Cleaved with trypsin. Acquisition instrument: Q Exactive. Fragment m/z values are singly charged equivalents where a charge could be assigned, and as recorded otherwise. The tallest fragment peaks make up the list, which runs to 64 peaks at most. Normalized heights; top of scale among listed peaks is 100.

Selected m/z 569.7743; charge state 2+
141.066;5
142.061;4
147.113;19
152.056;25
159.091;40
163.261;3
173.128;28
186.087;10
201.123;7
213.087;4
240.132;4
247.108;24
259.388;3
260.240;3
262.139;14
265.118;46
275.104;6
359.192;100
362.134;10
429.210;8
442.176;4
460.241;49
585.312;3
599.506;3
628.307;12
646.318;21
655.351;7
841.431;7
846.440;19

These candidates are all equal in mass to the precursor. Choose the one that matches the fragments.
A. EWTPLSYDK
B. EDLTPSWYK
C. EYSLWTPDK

C.

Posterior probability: 99%
Peak annotations: y1 147.113 | imm. W 159.091 | internal-SL-CO 173.128 | internal-SL 201.123 | internal-PD 213.087 | y2 262.139 | a2 265.118 | b2-H2O 275.104 | y3 359.192 | b3-H2O 362.134 | y4 460.241 | y5-H2O 628.307 | y5 646.318 | y7 846.440